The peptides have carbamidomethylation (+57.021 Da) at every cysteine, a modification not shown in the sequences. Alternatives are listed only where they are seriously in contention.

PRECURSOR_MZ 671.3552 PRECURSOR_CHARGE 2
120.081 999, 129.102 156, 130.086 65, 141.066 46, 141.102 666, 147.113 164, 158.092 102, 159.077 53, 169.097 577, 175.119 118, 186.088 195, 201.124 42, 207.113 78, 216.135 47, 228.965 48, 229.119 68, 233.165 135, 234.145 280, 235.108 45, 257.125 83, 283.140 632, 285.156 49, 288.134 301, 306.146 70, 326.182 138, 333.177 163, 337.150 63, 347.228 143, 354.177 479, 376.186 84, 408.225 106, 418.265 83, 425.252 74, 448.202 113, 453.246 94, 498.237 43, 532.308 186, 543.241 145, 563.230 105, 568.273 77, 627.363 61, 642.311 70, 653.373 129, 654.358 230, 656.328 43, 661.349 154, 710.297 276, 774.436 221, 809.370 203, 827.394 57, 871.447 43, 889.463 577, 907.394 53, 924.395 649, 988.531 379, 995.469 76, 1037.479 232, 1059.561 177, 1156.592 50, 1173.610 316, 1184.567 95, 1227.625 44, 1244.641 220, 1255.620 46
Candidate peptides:
* PANAVDLENALSK (confidence 99%)
Modifications: none; Elemental formula: C57H96N16O21; Theoretical neutral mass: 1340.6936 Da; Mass error: +1.7 ppm; Intensity explained: 58%; Backbone bonds with an ion: 12 of 12; Observed mass: 1340.696 Da
What each peak is:
141.102,a2
283.140,b3
889.463,y8
169.097,b2
354.177,b4
988.531,y9
1173.610,y11
234.145,y2
774.436,y7
1244.641,y12
186.088,int. AN
532.308,y5
1059.561,y10
147.113,y1
129.102,y1-H2O
661.349,y6
347.228,y3
326.182,a4
158.092,int. AN-CO
453.246,b5
418.265,y4
257.125,int. ANA
568.273,b6
425.252,a5
229.119,int. DL
130.086,y1-NH3
337.150,b4-NH3
1156.592,y11-NH3
285.156,int. NAV
216.135,y2-H2O
1227.625,y12-NH3
871.447,y8-H2O
201.124,int. LS

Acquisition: Experimental condition: organism: Metallosphaera javensis; material: whole cells; treatment: none (host monoculture). Proteolysis was carried out with trypsin. Acquired on Orbitrap Exploris 480 with HCD.